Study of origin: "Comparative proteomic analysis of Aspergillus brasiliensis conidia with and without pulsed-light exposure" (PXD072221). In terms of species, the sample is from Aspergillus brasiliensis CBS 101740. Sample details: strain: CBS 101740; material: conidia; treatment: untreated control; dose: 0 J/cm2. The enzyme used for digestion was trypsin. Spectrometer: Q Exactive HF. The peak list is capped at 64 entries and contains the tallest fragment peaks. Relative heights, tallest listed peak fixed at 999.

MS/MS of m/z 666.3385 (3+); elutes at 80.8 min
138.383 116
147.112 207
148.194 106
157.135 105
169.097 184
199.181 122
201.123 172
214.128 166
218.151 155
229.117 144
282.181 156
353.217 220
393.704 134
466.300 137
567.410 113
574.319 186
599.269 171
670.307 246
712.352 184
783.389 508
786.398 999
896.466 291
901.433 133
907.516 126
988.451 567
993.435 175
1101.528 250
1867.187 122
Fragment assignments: y1 +K 147.112 | y2 +A 218.151 | y5 +NLE 574.319 | y7 +PD 786.398 | y7++ 393.704 | y8 +D 901.433 | y9 +S 988.451 | y10 +L 1101.528 | b2 +ID 229.117 | b6 599.269 | b7 +L 712.352 | b8 +A 783.389 | b9 +L 896.466 | a2 201.123 | int. PA 169.097 | int. PAL 282.181 | int. PALA 353.217 | int. PALAL 466.300
Proposed sequence: IDSDPALALLSDPDNLEAK (99%)
Intensity explained: 77%
Bonds covered: 11 of 18
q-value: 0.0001
Source protein: 26S proteasome regulatory subunit RPN1 (ASPBRDRAFT_128498, A0A1L9UFP5)
Position in protein: 473-491
Taxon: Aspergillus brasiliensis
Neutral mass: 1995.994 Da
Order taken from the database: I1-D2, S3-A6, P13-D14, N15-E17